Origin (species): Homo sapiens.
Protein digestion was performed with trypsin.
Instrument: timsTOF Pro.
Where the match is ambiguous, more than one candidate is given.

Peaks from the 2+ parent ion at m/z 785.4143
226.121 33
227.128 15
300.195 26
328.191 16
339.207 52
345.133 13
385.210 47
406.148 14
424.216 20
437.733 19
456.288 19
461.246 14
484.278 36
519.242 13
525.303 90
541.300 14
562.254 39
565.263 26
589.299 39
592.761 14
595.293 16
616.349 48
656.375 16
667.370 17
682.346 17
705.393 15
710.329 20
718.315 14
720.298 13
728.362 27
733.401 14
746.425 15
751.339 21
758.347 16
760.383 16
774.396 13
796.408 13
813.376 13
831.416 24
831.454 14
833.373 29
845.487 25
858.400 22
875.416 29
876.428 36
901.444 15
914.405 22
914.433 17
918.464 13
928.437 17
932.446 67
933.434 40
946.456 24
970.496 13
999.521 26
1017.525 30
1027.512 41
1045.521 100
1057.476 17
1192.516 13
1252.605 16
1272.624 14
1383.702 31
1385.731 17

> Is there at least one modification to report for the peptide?
Modifications to report: none.

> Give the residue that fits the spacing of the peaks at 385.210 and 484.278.
gap=99.068; residue=valine (V); residue mass=99.068

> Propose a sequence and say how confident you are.
DGVLVDEFGLPQIPA
Estimated confidence: 99%
Alternative assignments: n/a

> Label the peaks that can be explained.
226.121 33 ?
227.128 15 ?
300.195 26 y3
328.191 16 ?
339.207 52 ?
345.133 13 ?
385.210 47 b4
406.148 14 ?
424.216 20 ?
437.733 19 ?
456.288 19 ?
461.246 14 ?
484.278 36 b5
519.242 13 ?
525.303 90 y5
541.300 14 ?
562.254 39 ?
565.263 26 ?
589.299 39 ?
592.761 14 ?
595.293 16 ?
616.349 48 ?
656.375 16 ?
667.370 17 ?
682.346 17 ?
705.393 15 ?
710.329 20 b7-H2O
718.315 14 ?
720.298 13 ?
728.362 27 ?
733.401 14 ?
746.425 15 ?
751.339 21 ?
758.347 16 ?
760.383 16 ?
774.396 13 ?
796.408 13 ?
813.376 13 ?
831.416 24 ?
831.454 14 ?
833.373 29 ?
845.487 25 ?
858.400 22 ?
875.416 29 b8
876.428 36 ?
901.444 15 ?
914.405 22 ?
914.433 17 b9-H2O
918.464 13 ?
928.437 17 ?
932.446 67 b9
933.434 40 ?
946.456 24 ?
970.496 13 ?
999.521 26 ?
1017.525 30 a10
1027.512 41 b10-H2O
1045.521 100 b10
1057.476 17 ?
1192.516 13 ?
1252.605 16 ?
1272.624 14 ?
1383.702 31 b13
1385.731 17 ?